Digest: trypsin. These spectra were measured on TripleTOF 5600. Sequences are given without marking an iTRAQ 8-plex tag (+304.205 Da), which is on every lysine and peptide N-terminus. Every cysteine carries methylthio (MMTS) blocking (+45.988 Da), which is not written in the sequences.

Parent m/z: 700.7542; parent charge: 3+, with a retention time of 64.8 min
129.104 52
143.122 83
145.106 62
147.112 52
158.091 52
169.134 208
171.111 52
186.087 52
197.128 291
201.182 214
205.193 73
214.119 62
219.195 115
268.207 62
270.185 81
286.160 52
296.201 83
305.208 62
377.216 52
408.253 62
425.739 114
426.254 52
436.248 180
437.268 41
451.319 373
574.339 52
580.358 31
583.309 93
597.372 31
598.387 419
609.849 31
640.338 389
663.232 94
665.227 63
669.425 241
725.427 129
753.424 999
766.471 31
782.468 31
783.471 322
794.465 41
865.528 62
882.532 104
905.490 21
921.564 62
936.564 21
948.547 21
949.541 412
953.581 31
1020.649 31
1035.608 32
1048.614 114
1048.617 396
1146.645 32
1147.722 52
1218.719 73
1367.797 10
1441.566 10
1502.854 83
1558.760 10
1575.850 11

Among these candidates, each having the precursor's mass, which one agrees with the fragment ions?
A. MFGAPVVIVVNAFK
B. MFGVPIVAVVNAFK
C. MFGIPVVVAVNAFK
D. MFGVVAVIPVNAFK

MFGIPVVVAVNAFK, option C. Matches among the b and y ions: 10 for A, 11 for B, 13 for C and 9 for D.

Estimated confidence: near certain
Peaks accounted for: NA-CO internal (158.091); PV-CO internal (169.134); GI internal (171.111); NA internal (186.087); PV internal (197.128); VN internal (214.119); a1 (408.253); b1 (436.248); y1 (451.319); y2 (598.387); b3 (640.338); y3 (669.425); a4 (725.427); b4 (753.424); y4 (783.471); y5 (882.532); y6-NH3 (936.564); b6 (949.541); y6 (953.581); y7-NH3 (1035.608); b7 (1048.617); b9 (1218.719); b12 (1502.854)